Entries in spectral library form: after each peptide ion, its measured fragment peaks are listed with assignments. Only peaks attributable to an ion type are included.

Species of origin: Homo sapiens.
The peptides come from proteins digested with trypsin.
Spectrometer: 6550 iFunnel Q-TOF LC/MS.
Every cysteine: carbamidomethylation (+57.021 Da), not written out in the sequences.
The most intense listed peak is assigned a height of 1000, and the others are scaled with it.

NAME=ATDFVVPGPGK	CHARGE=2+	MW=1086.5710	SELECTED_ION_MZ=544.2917
# m/z	Intensity	annotation
455.262	1000	y5
554.328	733	y6
915.492	499	y9
173.091	456	b2
653.398	434	y7
145.096	321	a2
633.322	316	b6
534.253	309	b5
800.465	276	y8
288.118	269	b3
435.185	252	b4
407.191	168	a4
235.107	146	internal DF-CO
270.109	129	b3-H2O
155.080	114	b2-H2O
535.286	108	p-H2O++
506.258	107	a5
516.243	83	b5-H2O
217.080	76	internal TD
362.172	69	internal DFV
301.183	59	y3
508.772	54	y10++
605.327	53	a6
461.236	48	internal DFVV
147.111	48	y1
358.207	47	y4
615.309	46	b6-H2O
364.148	45	internal TDF
247.142	42	internal FV
263.101	32	internal DF
189.085	30	internal TD-CO
417.175	29	b4-H2O
309.155	24	internal PGPG
219.150	22	internal FV-CO
283.176	17	y3-H2O
787.402	16	b8
458.251	15	y9++
346.141	15	internal TDF-H2O
END
Chance of being right: 99%

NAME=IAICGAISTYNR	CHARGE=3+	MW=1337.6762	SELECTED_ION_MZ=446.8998
# m/z	Intensity	annotation
586.299	1000	b6
640.303	992	y5
402.180	572	internal AICG
289.161	540	y2
185.127	520	b2
553.268	374	y4
452.224	360	y3
289.095	322	internal CGA
515.261	314	b5
320.655	309	y5++
136.074	305	imm(Y)
311.648	304	y5-H2O++
558.303	219	a6
753.388	205	y6
441.229	173	y8++
671.386	166	a7
157.131	165	a2
175.118	121	y1
699.386	113	b7
298.212	104	b3
881.454	91	y8
521.249	82	y9++
345.156	79	internal AIC
272.136	78	y2-NH3
458.239	77	b4
622.299	75	y5-H2O
END
Chance of being right: 99%